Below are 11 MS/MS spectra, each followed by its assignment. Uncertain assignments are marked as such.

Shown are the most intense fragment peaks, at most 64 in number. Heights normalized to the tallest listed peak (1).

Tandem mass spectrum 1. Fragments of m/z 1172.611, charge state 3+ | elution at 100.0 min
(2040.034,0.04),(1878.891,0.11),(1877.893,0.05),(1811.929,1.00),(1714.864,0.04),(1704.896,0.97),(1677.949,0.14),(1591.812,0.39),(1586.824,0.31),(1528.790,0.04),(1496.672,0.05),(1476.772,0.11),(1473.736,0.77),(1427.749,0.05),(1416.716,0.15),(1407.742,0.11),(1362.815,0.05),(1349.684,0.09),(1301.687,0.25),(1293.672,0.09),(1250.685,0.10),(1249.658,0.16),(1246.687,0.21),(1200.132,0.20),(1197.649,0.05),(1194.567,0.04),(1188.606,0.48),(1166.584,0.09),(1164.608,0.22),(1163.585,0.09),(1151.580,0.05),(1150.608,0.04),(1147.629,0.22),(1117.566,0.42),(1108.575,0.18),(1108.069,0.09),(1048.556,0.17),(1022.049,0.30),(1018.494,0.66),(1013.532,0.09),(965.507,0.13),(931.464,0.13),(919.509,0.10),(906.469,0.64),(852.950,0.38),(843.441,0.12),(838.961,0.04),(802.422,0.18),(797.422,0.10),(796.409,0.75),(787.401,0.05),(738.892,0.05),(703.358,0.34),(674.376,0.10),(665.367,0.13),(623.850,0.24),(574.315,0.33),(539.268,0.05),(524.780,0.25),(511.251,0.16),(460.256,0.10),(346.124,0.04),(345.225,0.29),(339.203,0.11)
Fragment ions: y3 +GLR 345.225, y4 +D 460.256, y6 +GW 703.358, y7 +V 802.422, y8 +E 931.464, y9 +S 1018.494, y10 +V 1117.566, y11 +A 1188.606, y12 +L 1301.687, y13 +D 1416.716, y14 +G 1473.736, y15 +L 1586.824, y16 +Q 1714.864, y17 +P 1811.929, y17 2+ 906.469, y19 +DL 2040.034, b5 539.268, b9 919.509, b10 +E 1048.556, b10 2+ 524.780, b11 +V 1147.629, b11 2+ 574.315, b12 +V 1246.687, b12 2+ 623.850, b13 2+ +T 674.376, b14 +E 1476.772, b14 2+ 738.892, b15 +D 1591.812, b15 2+ 796.409, b16 +L 1704.896, b16 2+ 852.950, b18 2+ +PQ 965.507, b19 2+ +L 1022.049, b21 2+ +GD 1108.069, b22 2+ +L 1164.608, b23 2+ +A 1200.132, b24 2+ +V 1249.658, b29 2+ 1528.790, b13-H2O 2+ 665.367, b15-H2O 2+ 787.401, b19-NH3 2+ 1013.532, int LPQ 339.203, int TED 346.124, int PQLGD 511.251, b21 2+ M+1 1108.575
Sequence: GHSTRPLAVEVVTEDLPQLGDLAVSEVGWDGLR (prob. 0.99)
Source protein: Tenascin (TNC, P24821)
Taxon: Homo sapiens
Precursor neutral mass: 3514.811 Da
Residues the ladder does not order: G1-R5, P6-V9, G28-W29, G31-R33

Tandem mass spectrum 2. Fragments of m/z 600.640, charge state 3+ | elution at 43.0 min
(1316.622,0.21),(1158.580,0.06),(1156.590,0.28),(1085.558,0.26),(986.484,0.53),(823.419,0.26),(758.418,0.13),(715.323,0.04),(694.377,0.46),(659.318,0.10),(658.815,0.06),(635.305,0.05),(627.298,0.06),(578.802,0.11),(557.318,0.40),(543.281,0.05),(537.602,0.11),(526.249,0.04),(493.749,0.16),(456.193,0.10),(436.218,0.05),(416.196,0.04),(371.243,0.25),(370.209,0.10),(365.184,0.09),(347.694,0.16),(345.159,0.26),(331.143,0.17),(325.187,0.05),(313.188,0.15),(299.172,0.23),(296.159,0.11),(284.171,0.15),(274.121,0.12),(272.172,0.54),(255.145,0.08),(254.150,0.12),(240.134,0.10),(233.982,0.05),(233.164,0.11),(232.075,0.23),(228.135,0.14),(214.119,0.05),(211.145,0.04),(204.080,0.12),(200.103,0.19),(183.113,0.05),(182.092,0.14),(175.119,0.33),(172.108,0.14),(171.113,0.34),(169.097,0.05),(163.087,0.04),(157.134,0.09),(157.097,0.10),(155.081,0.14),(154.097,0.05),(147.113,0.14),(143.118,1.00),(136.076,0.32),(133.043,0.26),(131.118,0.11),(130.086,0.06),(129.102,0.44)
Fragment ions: y1 +R 175.119, y2 +P 272.172, y3 +V 371.243, y4 +W 557.318, y5 +H 694.377, y5 2+ 347.694, y6 +E 823.419, y7 +Y 986.484, y7 2+ 493.749, y8 +V 1085.558, y8 2+ 543.281, y9 +A 1156.590, y9 2+ 578.802, y10 +C(+57.02) 1316.622, y10 2+ 658.815, b2 +AV 171.113, b3 +Q 299.172, b4 +A 370.209, y2-NH3 255.145, a2 143.118, int QA-CO 172.108, int QA 200.103, int C(+57.02)A-CO 204.080, int VQ 228.135, int C(+57.02)A 232.075, int LC(+57.02) 274.121, int QAL 313.188, int C(+57.02)AV 331.143, int ALC(+57.02) 345.159, int ALC(+57.02)A 416.196, C(cam) immonium 133.043, Y immonium 136.076, y10 2+ M+1 659.318
Sequence: AVQALC(+57.02)AVYEHWVPR picked at isotope +1 (prob. 0.90)
Source protein: UDP-glucose 6-dehydrogenase (UGDH, O60701)
Taxon: Homo sapiens
Precursor neutral mass: 1798.898 Da (M+1 peak)
Residues the ladder does not order: A1-V2

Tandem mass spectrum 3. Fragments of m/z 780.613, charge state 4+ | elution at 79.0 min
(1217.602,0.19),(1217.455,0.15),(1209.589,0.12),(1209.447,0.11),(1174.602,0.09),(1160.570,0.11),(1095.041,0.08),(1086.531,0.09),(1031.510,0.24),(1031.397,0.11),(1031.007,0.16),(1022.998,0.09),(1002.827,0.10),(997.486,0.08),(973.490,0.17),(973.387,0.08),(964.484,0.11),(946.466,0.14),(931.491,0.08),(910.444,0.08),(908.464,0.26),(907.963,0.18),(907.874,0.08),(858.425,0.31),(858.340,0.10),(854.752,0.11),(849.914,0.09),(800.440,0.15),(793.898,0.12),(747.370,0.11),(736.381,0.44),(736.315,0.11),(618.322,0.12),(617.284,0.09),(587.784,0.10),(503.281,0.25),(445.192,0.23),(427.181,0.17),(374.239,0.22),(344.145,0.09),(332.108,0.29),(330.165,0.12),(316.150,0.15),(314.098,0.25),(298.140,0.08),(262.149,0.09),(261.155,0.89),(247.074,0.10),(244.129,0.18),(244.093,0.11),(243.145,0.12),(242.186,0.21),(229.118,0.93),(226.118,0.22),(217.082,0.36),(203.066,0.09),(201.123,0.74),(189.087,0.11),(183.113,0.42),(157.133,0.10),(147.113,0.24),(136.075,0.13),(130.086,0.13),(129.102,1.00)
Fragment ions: y1 +K 147.113, y2 +N 261.155, y3 +I 374.239, y4 +E 503.281, b2 +LD 229.118, b3 +S 316.150, b4 +E 445.192, y1-H2O 129.102, y1-NH3 130.086, y2-H2O 243.145, y2-NH3 244.129, b3-H2O 298.140, b4-H2O 427.181, a2 201.123, int DSE-H2O 314.098, int SEL 330.165, int DSE 332.108, int VED 344.145, Y immonium 136.075
Sequence: LDSELKNMQDMVEDYRNKYEDEINK (prob. 0.90)
Source protein: Keratin, type II cytoskeletal 1 (KRT1, P04264)
Taxon: Homo sapiens
Precursor neutral mass: 3118.423 Da
Residues the ladder does not order: L1-D2, L5-D21

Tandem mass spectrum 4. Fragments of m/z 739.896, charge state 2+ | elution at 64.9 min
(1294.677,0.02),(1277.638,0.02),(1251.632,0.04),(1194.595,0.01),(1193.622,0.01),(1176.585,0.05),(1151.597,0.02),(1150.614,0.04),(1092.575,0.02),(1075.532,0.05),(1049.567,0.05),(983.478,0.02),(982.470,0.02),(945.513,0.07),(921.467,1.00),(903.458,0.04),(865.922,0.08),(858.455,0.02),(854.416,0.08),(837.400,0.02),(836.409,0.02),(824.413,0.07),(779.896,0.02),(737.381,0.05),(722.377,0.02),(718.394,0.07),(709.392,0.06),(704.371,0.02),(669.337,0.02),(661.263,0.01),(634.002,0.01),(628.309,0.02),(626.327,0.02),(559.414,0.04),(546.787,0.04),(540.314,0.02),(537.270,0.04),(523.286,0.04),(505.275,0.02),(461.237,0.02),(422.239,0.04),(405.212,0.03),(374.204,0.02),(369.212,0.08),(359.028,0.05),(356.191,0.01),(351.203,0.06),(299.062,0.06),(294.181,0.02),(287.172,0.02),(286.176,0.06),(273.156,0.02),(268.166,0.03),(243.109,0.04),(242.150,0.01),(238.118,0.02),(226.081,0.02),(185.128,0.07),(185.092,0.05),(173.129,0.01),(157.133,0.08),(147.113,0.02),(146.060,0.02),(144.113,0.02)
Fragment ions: y1 +K 147.113, y2 +F 294.181, y3 +Q 422.239, y4 +D 537.270, y6 +SL 737.381, y7 +S 824.413, y8 +P 921.467, y8 2+ 461.237, y9 +K(+43.01) 1092.575, y9 2+ 546.787, y10 +T 1193.622, y12 2+ +LT 704.371, b2 +AL 185.128, b3 +T 286.176, y3-NH3 405.212, y8-H2O 903.458, y9-NH3 1075.532, y10-NH3 1176.585, y11-NH3 1277.638, b3-H2O 268.166, b4-H2O 369.212, b5-H2O 540.314, a2 157.133, int PS 185.092, int TK(+43.01) 273.156, int K(+43.01)PS 356.191, int TTK(+43.01) 374.204
Sequence: ALTTK(+43.01)PSSLDQFK (prob. 0.99)
Source protein: Engulfment and cell motility protein 1 (ELMO1, Q92556)
Taxon: Homo sapiens
Precursor neutral mass: 1477.777 Da
Residues the ladder does not order: S8-L9

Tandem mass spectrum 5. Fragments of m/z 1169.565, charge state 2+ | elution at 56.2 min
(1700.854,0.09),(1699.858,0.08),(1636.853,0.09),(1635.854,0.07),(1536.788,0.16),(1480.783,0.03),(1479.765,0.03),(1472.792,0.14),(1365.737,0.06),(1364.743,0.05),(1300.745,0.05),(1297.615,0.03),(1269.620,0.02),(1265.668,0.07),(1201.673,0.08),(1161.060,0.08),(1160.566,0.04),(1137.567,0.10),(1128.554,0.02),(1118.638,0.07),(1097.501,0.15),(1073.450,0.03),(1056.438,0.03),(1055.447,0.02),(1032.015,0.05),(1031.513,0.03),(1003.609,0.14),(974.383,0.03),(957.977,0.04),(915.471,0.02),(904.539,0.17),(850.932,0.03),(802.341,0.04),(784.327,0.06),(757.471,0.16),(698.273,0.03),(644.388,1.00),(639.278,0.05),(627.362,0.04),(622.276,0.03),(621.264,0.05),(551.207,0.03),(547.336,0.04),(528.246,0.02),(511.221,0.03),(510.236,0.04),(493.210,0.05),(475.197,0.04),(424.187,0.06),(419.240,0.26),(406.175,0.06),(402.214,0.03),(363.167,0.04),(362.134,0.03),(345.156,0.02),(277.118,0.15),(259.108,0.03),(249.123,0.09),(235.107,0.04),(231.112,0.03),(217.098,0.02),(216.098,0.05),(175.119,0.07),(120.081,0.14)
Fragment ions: y1 +R 175.119, y3 +PF 419.240, y4 +K 547.336, y5 +P 644.388, y6 +I 757.471, y7 +F 904.539, y8 +V 1003.609, y9 +D 1118.638, y10 +M(+15.99) 1265.668, y11 +V 1364.743, y12 +D 1479.765, y13 +G 1536.788, y14 +Y 1699.858, y16 2+ +SQ 957.977, y17 2+ +F 1031.513, b2 +EF 277.118, b3 +F 424.187, b4 +S 511.221, b5 +Q 639.278, b6 +Y 802.341, b8 +GD 974.383, b9 +V 1073.450, y3-NH3 402.214, y5-NH3 627.362, y10-CH4SO 1201.673, y11-CH4SO 1300.745, y13-CH4SO 1472.792, y14-CH4SO 1635.854, b2-H2O 259.108, b3-H2O 406.175, b4-H2O 493.210, b5-H2O 621.264, b6-H2O 784.327, b9-H2O 1055.447, b9-NH3 1056.438, a2 249.123, precursor-CH4SO 2+ 1137.567, precursor-H2O 2+ 1160.566, precursor-NH3 2+ 1161.060, int SQ 216.098, int FS-H2O 217.098, int FS 235.107, int FSQ-H2O 345.156, int FSQ 363.167, int FFSQ 510.236, F immonium 120.081, y17 2+ M+1 1032.015, y11 M+1 1365.737, y14-CH4SO M+1 1636.853, y14 M+1 1700.854
Sequence: EFFSQYGDVM(+15.99)DVFIPKPFR (prob. 0.99)
Source protein: TAR DNA-binding protein 43 (TARDBP, Q13148)
Taxon: Homo sapiens
Precursor neutral mass: 2337.115 Da
Residues the ladder does not order: E1-F2, P17-F18

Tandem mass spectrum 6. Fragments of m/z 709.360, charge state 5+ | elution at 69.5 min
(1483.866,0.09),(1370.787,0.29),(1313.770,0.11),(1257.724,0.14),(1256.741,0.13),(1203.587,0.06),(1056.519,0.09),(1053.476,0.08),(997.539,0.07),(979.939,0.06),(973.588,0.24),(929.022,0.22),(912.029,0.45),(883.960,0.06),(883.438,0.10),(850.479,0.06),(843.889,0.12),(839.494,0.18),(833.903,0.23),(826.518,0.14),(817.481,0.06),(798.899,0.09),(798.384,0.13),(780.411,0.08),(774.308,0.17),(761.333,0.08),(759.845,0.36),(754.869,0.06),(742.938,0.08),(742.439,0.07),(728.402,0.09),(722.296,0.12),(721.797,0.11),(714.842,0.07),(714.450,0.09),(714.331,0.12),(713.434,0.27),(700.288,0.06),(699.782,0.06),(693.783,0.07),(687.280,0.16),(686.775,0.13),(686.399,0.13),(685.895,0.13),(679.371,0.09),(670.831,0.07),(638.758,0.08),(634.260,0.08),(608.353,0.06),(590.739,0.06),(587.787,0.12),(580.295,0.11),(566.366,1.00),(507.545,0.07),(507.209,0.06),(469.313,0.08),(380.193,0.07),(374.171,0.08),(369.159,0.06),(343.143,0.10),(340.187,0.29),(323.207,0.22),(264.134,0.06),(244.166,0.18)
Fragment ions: y2 +PK 244.166, y4 +PK 469.313, y5 +P 566.366, y6 +F 713.434, y7 +L 826.518, y8 +F 973.588, y11 +PSV 1256.741, y12 +G 1313.770, y13 +G 1370.787, y13 2+ 685.895, y14 +L 1483.866, y14 2+ 742.439, y17 2+ +PEF 929.022, b10 2+ 587.787, b13 2+ +PSC(+57.02) 759.845, b15 2+ +PA 843.889, b12-H2O 2+ 670.831, int PPK 323.207, int PEF 374.171, y13 2+ M+1 686.399, y14 2+ M+1 742.938
Sequence: RVESKYGPPC(+57.02)PSC(+57.02)PAPEFLGGPSVFLFPPKPK (prob. 0.90)
Source protein: Immunoglobulin heavy constant gamma 4 (IGHG4, P01861)
Taxon: Homo sapiens
Precursor neutral mass: 3541.764 Da
Residues the ladder does not order: R1-C10, P11-C13, P14-A15, P16-F18, P22-V24, P29-K30, P31-K32

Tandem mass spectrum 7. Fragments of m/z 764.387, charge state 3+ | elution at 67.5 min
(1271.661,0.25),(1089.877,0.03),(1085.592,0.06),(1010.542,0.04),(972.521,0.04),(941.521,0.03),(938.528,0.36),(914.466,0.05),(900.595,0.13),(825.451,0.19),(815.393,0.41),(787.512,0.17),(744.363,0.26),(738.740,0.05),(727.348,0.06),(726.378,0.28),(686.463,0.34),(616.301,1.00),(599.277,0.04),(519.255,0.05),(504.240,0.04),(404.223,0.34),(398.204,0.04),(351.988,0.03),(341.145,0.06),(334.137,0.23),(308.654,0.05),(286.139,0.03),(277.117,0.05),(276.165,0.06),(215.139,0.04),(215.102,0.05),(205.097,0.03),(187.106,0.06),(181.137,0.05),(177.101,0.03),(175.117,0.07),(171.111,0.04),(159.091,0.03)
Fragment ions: y1 +R 175.117, y2 +T 276.165, y3 +Q 404.223, y4 +D 519.255, y5 +P 616.301, y5 2+ 308.654, y6 +Q 744.363, y7 +A 815.393, y8 +V 914.466, y5-NH3 599.277, int VA 171.111, int VD-CO 187.106, int VD 215.102, int ADV 286.139, int FAD 334.137, int QPD 341.145
Sequence: (+42.01)-MLIAM(+15.99)VDVIFADVAQPDQTR (prob. 0.50); (+42.01)-M(+15.99)LIAMVDVIFADVAQPDQTR (prob. 0.40)
Localization is not certain.
Source protein: rRNA 2'-O-methyltransferase fibrillarin (FBL, P22087)
Taxon: Homo sapiens
Precursor neutral mass: 2290.139 Da

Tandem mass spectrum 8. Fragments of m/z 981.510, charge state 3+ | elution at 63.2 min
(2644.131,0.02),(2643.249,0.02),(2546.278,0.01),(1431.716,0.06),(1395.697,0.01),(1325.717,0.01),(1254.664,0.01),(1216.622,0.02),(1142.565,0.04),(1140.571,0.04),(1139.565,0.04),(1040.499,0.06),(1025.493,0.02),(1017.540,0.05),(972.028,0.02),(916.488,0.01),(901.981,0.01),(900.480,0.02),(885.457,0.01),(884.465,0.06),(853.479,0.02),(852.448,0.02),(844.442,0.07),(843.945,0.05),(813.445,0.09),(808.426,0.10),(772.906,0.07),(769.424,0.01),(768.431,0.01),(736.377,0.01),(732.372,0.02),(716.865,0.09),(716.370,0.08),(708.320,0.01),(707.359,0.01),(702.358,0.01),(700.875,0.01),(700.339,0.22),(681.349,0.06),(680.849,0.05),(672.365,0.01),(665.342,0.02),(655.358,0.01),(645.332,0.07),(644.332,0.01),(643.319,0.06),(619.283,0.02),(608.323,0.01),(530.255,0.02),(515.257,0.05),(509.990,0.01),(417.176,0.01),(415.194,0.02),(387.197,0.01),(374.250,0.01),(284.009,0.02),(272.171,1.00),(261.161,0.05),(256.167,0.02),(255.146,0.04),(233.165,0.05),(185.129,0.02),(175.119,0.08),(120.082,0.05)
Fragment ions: y1 +R 175.119, y2 +P 272.171, y3 +D 387.197, y5 +AG 515.257, y6 +Q 643.319, y7 +G 700.339, y9 +AL 884.465, b5 530.255, b8 +GLL 813.445, b10 +GF 1017.540, b15 1431.716, y2-NH3 255.146, b9-H2O 852.448, int AL 185.129, int AAL 256.167, int GPFD 417.176, F immonium 120.082
Sequence: LGPFDGLLGFSQGAALAALVC(+57.02)ALGQAGDPR (prob. 0.90)
Source protein: Esterase OVCA2 (OVCA2, Q8WZ82)
Taxon: Homo sapiens
Precursor neutral mass: 2941.508 Da
Residues the ladder does not order: L1-D5, G6-L8, G9-F10, S11-A15, L16-C21, A22-L23, A26-G27

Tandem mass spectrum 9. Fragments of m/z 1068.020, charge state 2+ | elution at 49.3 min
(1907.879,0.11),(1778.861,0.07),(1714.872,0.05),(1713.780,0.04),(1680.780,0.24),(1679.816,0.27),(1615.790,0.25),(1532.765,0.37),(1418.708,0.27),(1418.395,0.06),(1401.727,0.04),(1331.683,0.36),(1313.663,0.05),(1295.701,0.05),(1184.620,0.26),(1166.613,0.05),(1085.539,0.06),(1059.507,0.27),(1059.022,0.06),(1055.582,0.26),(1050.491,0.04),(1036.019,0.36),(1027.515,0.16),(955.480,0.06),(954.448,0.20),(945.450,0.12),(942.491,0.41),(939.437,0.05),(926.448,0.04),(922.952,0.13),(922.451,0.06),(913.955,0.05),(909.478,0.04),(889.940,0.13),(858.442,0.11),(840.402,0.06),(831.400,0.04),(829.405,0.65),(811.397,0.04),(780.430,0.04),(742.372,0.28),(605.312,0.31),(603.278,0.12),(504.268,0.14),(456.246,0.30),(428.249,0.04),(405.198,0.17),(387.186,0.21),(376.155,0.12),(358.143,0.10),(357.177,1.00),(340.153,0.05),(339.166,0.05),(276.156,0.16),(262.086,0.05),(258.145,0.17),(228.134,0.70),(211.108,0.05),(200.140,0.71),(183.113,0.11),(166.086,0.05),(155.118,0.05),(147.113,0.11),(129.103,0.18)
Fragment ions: y1 +K 147.113, y2 +E 276.156, y3 +E 405.198, y4 +V 504.268, y5 +T 605.312, y6 +H 742.372, y7 +S 829.405, y8 +L 942.491, y9 +L 1055.582, y10 +E 1184.620, y11 +F 1331.683, y12 +S 1418.708, y13 +N 1532.765, y14 2+ +M(+15.99) 840.402, y15 +V 1778.861, y15 2+ 889.940, y16 2+ +E 954.448, b2 +NI 228.134, b3 +E 357.177, b4 +V 456.246, b5 +M(+15.99) 603.278, y1-H2O 129.103, y2-H2O 258.145, y3-H2O 387.186, y7-H2O 811.397, y10-H2O 1166.613, y11-H2O 1313.663, y14-CH4SO 1615.790, y14-H2O 2+ 831.400, y15-CH4SO 1714.872, y16-H2O 2+ 945.450, b2-NH3 211.108, b3-H2O 339.166, b3-NH3 340.153, a2 200.140, a4 428.249, precursor-CH4SO 2+ 1036.019, precursor-H2O 2+ 1059.022, precursor-NH3 2+ 1059.507, int M(+15.99)N 262.086, int EVM(+15.99)-H2O 358.143, int EVM(+15.99) 376.155
Sequence: NIEVM(+15.99)NSFELLSHTVEEK (prob. 0.99)
Source protein: COP9 signalosome complex subunit 6 (COPS6, Q7L5N1)
Taxon: Homo sapiens
Precursor neutral mass: 2134.025 Da
Residues the ladder does not order: N1-I2

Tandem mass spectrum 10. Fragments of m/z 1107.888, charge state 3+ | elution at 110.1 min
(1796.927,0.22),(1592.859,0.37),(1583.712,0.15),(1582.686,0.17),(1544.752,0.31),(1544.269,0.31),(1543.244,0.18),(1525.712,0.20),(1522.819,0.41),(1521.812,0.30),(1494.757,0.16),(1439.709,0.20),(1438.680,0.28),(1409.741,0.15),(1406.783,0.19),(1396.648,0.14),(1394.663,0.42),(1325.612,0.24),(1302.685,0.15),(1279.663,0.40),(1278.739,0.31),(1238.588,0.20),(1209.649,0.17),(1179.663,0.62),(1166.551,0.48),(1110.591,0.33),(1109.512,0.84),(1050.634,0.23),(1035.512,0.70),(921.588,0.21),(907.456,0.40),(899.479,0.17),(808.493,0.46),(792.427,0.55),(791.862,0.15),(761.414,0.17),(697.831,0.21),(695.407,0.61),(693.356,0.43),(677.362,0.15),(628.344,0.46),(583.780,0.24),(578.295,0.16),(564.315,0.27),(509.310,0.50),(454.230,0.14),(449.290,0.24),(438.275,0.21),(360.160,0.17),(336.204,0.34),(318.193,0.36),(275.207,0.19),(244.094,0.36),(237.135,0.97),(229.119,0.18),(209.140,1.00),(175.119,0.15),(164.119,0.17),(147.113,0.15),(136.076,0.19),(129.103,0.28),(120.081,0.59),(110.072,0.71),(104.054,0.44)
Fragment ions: y1 +K 147.113, y2 +K 275.207, y3 +Y 438.275, y4 +A 509.310, y6 +SV 695.407, y7 +L 808.493, y8 +I 921.588, y9 +E 1050.634, y10 +E 1179.663, y11 +V 1278.739, y12 +Q 1406.783, y13 +D 1521.812, y13 2+ 761.414, y14 +A 1592.859, y16 +GF 1796.927, y27 2+ 1543.244, b2 +HV 237.135, b3 +V 336.204, b4 +L 449.290, b5 +D 564.315, b6 +E 693.356, b7 +V 792.427, b8 +D 907.456, b8 2+ 454.230, b9 +Q 1035.512, b10 +M 1166.551, b10 2+ 583.780, b12 +LD 1394.663, b12 2+ 697.831, b13 +M 1525.712, b14 2+ +G 791.862, y1-H2O 129.103, b3-H2O 318.193, a2 209.140, int LD 229.119, int DQ 244.094, int MLD 360.160, M immonium 104.054, H immonium 110.072, F immonium 120.081, Y immonium 136.076, y13 M+1 1522.819
Sequence: HVVLDEVDQMLDMGFADQVEEILSVAYKK (prob. 0.99)
Source protein: Nucleolar RNA helicase 2 (DDX21, Q9NR30)
Taxon: Homo sapiens
Precursor neutral mass: 3320.642 Da
Residues the ladder does not order: H1-V2, L11-D12, S24-V25

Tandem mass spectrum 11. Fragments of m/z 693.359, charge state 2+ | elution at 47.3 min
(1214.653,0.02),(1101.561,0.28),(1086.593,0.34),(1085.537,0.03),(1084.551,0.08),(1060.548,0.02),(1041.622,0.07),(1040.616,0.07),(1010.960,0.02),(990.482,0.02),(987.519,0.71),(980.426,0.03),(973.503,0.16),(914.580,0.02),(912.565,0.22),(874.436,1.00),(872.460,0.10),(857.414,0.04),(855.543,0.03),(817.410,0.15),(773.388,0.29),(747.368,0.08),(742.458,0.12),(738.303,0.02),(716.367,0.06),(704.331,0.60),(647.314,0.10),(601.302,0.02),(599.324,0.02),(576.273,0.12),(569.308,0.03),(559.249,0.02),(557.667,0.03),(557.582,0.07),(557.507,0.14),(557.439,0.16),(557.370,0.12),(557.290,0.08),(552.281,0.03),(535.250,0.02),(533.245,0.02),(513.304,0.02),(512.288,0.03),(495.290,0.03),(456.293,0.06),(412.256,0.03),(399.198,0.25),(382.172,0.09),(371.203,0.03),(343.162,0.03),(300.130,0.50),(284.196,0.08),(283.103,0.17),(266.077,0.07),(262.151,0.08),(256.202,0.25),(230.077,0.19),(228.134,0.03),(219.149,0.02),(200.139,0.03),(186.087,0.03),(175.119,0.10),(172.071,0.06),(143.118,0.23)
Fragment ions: y1 +R 175.119, y2 +S 262.151, y5 +GQQ(+0.98) 576.273, y6 +A 647.314, y7 +G 704.331, y8 +I 817.410, y9 +G 874.436, y10 +I 987.519, y11 +V 1086.593, y12 +Q 1214.653, b2 +NG 172.071, b3 +Q 300.130, b4 +V 399.198, b6 +IG 569.308, y5-NH3 559.249, y9-NH3 857.414, b3-NH3 283.103, b4-NH3 382.172, b6-NH3 552.281, a4 371.203, int GQ 186.087, int QV-CO 200.139, int QV 228.134, int IGI 284.196
Sequence: NGQVIGIGAGQQ(+0.98)SR (prob. 0.70); NGQVIGIGAGQ(+0.98)QSR (prob. 0.30)
Localization is not certain.
Source protein: Bifunctional purine biosynthesis protein ATIC (ATIC, P31939)
Taxon: Homo sapiens
Precursor neutral mass: 1384.703 Da

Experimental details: The sample was prepared from Homo sapiens. Digestion was done with trypsin. The fragments were produced by HCD.